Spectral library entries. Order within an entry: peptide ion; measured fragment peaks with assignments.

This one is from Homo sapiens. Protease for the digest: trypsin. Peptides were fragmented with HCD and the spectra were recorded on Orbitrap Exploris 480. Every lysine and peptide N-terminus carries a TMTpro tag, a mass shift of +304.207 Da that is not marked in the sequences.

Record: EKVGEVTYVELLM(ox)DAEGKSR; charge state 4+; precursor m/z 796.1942
110.071; I=80
112.087; I=11 Imm-R-NH3
120.081; I=100
136.076; I=86 Imm-Y
155.082; I=14
158.092; I=13 y1-NH3
159.092; I=18
173.150; I=14
175.119; I=61 y1
212.103; I=11
213.160; I=10
226.118; I=11
226.667; I=16
230.170; I=61
232.177; I=10
233.180; I=28
242.114; I=10
272.172; I=35
305.214; I=70 intact tag
323.225; I=32
388.288; I=41
392.247; I=12
406.262; I=11 a1
418.299; I=41
434.258; I=14 b1
451.320; I=70
460.241; I=13
476.280; I=21 y6^2
483.319; I=13 b3^2
495.757; I=12
531.276; I=9
562.352; I=14
576.347; I=31 b5^2
579.378; I=20
618.380; I=11
625.882; I=19 b6^2
626.386; I=23 b6^2 isotope
644.362; I=10
676.405; I=26 b7^2
684.352; I=47
692.463; I=18
743.930; I=10
749.438; I=10
751.475; I=12 y4
758.440; I=11
780.196; I=18 parent-CH4SO^4
780.698; I=19
807.472; I=16 b9^2
871.997; I=30 b10^2
935.009; I=10
951.556; I=15 y6
964.548; I=10
986.542; I=12
987.550; I=15
990.503; I=14
1061.544; I=19
1066.579; I=10 y7
1149.617; I=18 y18-H2O^2
1262.703; I=13 y9-CH4SO
1401.249; I=10
1403.267; I=14
2387.125; I=11
2469.062; I=12
3180.916; I=11
P(correct): 99%

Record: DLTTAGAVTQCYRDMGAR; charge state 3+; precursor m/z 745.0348
110.071; I=48
112.087; I=16 Imm-R-NH3
116.071; I=14
120.081; I=31
136.076; I=33 Imm-Y
157.108; I=10 y1-H2O
158.093; I=20 y1-NH3
173.150; I=11
175.119; I=100 y1
185.092; I=10
201.123; I=10
230.113; I=9 internal TAG
230.170; I=100
232.177; I=17
233.180; I=48
260.104; I=11 internal MGA
288.203; I=14
303.177; I=10 y3
305.215; I=93 intact tag
323.225; I=18
388.288; I=44
406.263; I=30
418.299; I=12
420.242; I=28 b1
434.218; I=92 y4
434.256; I=64
451.320; I=91
533.325; I=13 b2
548.372; I=20
549.244; I=12 y5
550.388; I=32
553.330; I=14
579.375; I=10
581.325; I=58
634.373; I=12 b3
652.399; I=13
661.418; I=11
678.447; I=17
680.395; I=61
717.416; I=15 b4-H2O
735.421; I=12 b4
809.489; I=30
811.435; I=31
828.456; I=12
863.477; I=19 b6
907.438; I=34 y17^2
908.547; I=10
911.487; I=10
934.518; I=13 b7
939.493; I=41
954.393; I=15 y8-NH3
968.535; I=13
1036.984; I=22
1038.568; I=15
1038.990; I=21
1082.440; I=11 y9-NH3
1183.499; I=29 y10-NH3
1282.554; I=10
1328.741; I=27
1331.748; I=22
1333.757; I=34
1334.760; I=36
1410.622; I=18 y13-NH3
1481.640; I=10
P(correct): 99%

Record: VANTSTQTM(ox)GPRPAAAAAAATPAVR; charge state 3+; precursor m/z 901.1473
112.051; I=23
136.062; I=16
152.057; I=17
158.093; I=11 y1-NH3
169.097; I=21 internal PA
175.119; I=89 y1
230.170; I=24
233.180; I=9
257.161; I=16 y2-NH3
305.214; I=26 intact tag
328.198; I=8 y3-NH3
376.288; I=41 a1
404.283; I=47 b1
425.250; I=32 y4-NH3
442.277; I=28 y4
475.320; I=21 b2
537.358; I=8
589.364; I=13 b3
614.361; I=8 y6
690.412; I=8 b4
694.891; I=13
724.411; I=16 y16^2
724.910; I=16 y16^2 isotope
738.378; I=11
750.913; I=9
752.920; I=100
756.436; I=8 y8
777.445; I=10 b5
807.433; I=13
827.475; I=13 y9
865.142; I=9
865.475; I=20
878.491; I=14 b6
879.819; I=64 parent-CH4SO^3
898.510; I=15 y10
921.535; I=10
937.986; I=9 b16^2
969.551; I=13 y11
1006.552; I=10 b7
1012.542; I=9
1082.062; I=11
1082.568; I=19
1098.586; I=10
1117.586; I=28
1135.623; I=8
1137.635; I=51 y13
1204.639; I=17
1217.144; I=11
1217.645; I=19
1219.149; I=19
1230.645; I=13
1232.654; I=14
1233.156; I=22
1238.660; I=32
1239.155; I=93
1254.653; I=10
1266.657; I=10
1273.666; I=9
1373.765; I=12 y15-NH3
1430.783; I=25 y16-NH3
1513.822; I=12
1614.874; I=9
2385.010; I=9
2469.000; I=9
P(correct): 99%

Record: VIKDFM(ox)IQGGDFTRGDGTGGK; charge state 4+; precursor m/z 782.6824
110.071; I=95
120.081; I=51 Imm-F
136.076; I=25
173.150; I=12
175.119; I=39
179.170; I=13
227.102; I=11
230.170; I=100
232.177; I=20
233.180; I=42
305.215; I=81 intact tag
323.224; I=11
351.189; I=14
376.288; I=17 a1
388.288; I=33
404.283; I=46 b1
408.211; I=56
418.297; I=16
443.746; I=14
451.320; I=90 y1
457.746; I=58
458.240; I=14
469.299; I=13
483.315; I=11
514.288; I=31
517.367; I=24 b2
518.836; I=20
532.851; I=34 b4^2
548.370; I=18
563.821; I=21
564.314; I=14
564.404; I=17
565.363; I=19 y3
582.361; I=31
592.339; I=10
592.384; I=26
602.881; I=18
606.380; I=12 b5^2
617.400; I=17
647.901; I=12
650.352; I=55 y10^2
652.411; I=11
680.400; I=10
687.928; I=12
723.433; I=23 y5
744.954; I=20
764.880; I=13 y13^2
767.178; I=10
895.474; I=11 y7
897.455; I=14
969.200; I=18
972.535; I=10
1001.001; I=14
1094.086; I=14
1139.566; I=18
1140.550; I=14
1142.559; I=12
1143.562; I=14
1144.579; I=17
1145.565; I=13
1299.677; I=13
1310.731; I=13
1382.710; I=37
1383.694; I=11
P(correct): 99%